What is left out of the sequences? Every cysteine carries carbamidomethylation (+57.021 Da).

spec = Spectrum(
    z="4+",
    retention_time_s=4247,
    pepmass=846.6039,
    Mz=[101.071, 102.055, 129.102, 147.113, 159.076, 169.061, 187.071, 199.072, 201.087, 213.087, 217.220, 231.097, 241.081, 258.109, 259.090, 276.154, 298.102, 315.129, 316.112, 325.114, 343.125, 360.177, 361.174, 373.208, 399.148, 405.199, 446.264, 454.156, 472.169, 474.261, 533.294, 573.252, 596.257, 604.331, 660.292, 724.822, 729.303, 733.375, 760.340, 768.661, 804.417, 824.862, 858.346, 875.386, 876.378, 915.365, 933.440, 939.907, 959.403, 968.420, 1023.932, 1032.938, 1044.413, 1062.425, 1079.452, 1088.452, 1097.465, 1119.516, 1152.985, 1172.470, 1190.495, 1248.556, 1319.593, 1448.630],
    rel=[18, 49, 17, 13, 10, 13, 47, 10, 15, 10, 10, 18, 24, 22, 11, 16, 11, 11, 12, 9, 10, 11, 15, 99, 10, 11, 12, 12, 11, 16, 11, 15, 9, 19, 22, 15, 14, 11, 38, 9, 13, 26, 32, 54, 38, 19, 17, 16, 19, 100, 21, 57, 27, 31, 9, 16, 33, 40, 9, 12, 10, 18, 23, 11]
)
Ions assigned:
- imm Q, 101.071
- a1, 102.055
- y1-H2O, 129.102
- y1, 147.113
- a2, 159.076
- b2-H2O, 169.061
- b2, 187.071
- EA internal, 201.087
- ET-H2O internal, 213.087
- ET internal, 231.097
- EE-H2O internal, 241.081
- EQ internal, 258.109
- EE internal, 259.090
- y2, 276.154
- EEG-H2O internal, 298.102
- GEQ internal, 315.129
- EEG internal, 316.112
- b4-H2O, 343.125
- y3, 405.199
- b5-H2O, 472.169
- y4, 533.294
- y5, 604.331
- y13²⁺, 724.822
- b7-H2O, 729.303
- y6, 733.375
- y14²⁺, 760.340
- y7, 804.417
- y15²⁺, 824.862
- b8-H2O, 858.346
- y16²⁺, 875.386
- b9-H2O, 915.365
- y8, 933.440
- y17²⁺, 939.907
- y18-H2O²⁺, 959.403
- y18²⁺, 968.420
- y19-H2O²⁺, 1023.932
- y19²⁺, 1032.938
- b10-H2O, 1044.413
- b10, 1062.425
- y20-H2O²⁺, 1088.452
- y20²⁺, 1097.465
- y10, 1119.516
- y21-NH3²⁺, 1152.985
- b11-H2O, 1172.470
- b11, 1190.495
- y11, 1248.556
- y12, 1319.593
- y13, 1448.630
Rank 1: EGSSEKEEGEQEEGETEAEAEGEEAEAKEEK, 99%
Chemical formula: C133H207N35O68 | Calculated monoisotopic mass: 3382.3816 Da | Precursor error: +1.5 ppm | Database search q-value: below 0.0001

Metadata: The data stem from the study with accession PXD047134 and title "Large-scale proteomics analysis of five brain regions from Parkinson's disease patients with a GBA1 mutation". Source species: Homo sapiens. Experimental condition: material: brain tissue; clinical group: idiopathic Parkinson's disease. The proteins had been digested by trypsin. MS instrument: Q Exactive HF | fragmentation: HCD.